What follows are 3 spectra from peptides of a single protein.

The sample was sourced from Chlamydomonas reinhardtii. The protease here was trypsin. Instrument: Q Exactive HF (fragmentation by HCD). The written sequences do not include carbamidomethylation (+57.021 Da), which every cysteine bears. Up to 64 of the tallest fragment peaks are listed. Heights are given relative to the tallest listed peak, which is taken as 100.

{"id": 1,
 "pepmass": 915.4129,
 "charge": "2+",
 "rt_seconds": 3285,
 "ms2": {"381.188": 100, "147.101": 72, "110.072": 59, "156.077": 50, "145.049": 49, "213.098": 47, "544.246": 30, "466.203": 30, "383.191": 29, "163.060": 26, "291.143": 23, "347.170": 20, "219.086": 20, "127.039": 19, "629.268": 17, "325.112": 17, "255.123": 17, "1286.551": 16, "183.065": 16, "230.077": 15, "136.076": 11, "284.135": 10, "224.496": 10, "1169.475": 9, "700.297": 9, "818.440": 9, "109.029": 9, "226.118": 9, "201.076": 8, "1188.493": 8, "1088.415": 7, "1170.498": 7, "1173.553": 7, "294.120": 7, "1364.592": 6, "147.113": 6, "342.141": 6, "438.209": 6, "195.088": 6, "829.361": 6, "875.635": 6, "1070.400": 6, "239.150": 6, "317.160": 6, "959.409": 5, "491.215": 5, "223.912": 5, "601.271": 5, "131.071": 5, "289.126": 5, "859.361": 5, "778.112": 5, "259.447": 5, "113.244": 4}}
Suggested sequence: DNVHYAEDGSVVYPAGH
Estimated probability: 99%
Peak identities: 381.188: y4, 110.072: imm(H), 156.077: y1, 213.098: y2, 544.246: y5, 466.203: b4, 629.268: b5, 1286.551: b12, 230.077: b2, 136.076: imm(Y), 284.135: y3, 1169.475: b11-H2O, 700.297: b6, 226.118: internal PAG, 1088.415: b10, 1364.592: y13, 438.209: a4, 195.088: y2-H2O, 829.361: b7, 1070.400: b10-H2O, 601.271: y12++

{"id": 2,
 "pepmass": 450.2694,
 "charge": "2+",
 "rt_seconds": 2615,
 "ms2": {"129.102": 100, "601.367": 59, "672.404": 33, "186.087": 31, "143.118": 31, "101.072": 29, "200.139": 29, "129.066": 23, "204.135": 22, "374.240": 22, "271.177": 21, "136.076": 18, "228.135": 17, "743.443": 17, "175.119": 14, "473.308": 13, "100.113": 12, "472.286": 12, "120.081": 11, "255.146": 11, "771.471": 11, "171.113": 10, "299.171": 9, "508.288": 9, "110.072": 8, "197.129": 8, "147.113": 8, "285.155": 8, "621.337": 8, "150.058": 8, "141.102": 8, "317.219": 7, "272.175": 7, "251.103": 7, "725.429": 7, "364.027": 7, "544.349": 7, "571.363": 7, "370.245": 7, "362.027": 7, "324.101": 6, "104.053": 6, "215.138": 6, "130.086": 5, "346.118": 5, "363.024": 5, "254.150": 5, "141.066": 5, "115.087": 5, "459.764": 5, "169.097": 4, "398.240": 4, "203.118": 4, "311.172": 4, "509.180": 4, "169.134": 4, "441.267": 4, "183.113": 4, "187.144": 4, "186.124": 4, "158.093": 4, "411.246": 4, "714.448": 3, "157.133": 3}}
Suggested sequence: GAGLGAVGLGK
Estimated probability: 99%
Peak identities: 129.102: y1-H2O, 601.367: y7, 186.087: b3, 101.072: a2, 129.066: b2, 204.135: y2, 374.240: y4, 271.177: a4, 228.135: internal GLG, 473.308: y5, 771.471: y9, 299.171: b4, 508.288: b7-H2O, 147.113: y1, 285.155: internal GAVG, 317.219: y3, 544.349: y6, 130.086: y1-NH3, 441.267: precursor-H2O++, 186.124: y2-H2O, 158.093: a3, 714.448: y8

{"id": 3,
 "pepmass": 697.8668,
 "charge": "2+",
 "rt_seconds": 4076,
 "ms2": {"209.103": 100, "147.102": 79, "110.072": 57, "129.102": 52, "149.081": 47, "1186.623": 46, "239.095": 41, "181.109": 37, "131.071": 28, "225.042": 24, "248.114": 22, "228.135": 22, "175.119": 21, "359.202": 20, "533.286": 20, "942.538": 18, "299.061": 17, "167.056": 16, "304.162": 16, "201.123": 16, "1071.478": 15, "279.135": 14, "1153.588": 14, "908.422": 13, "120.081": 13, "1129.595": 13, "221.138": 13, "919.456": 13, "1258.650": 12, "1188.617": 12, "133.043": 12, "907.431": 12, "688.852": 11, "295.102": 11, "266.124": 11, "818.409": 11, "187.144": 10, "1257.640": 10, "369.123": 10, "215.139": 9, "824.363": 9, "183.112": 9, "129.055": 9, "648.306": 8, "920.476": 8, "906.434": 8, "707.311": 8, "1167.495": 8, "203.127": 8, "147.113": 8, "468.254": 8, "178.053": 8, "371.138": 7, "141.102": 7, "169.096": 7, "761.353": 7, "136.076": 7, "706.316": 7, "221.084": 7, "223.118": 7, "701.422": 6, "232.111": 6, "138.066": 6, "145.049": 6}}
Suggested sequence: HAGPITGLDVCVR
Estimated probability: 99%
Peak identities: 209.103: b2, 110.072: imm(H), 1186.623: y11, 181.109: a2, 248.114: b3-H2O, 175.119: y1, 533.286: y4, 1129.595: y10, 919.456: y8, 1258.650: y12 isotope, 133.043: imm(C(cam)), 688.852: precursor-H2O++, 266.124: b3, 818.409: y7, 1257.640: y12, 648.306: y5

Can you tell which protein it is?
Uncharacterized protein (CHLRE_04g217914v5, A0A2K3DTF4).

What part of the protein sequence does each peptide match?
DNVHYAEDGSVVYPAGH (20-36), HAGPITGLDVCVR (340-352), GAGLGAVGLGK (1122-1132).

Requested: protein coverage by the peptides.
Sequence coverage is 3% (41 of 1316 residues).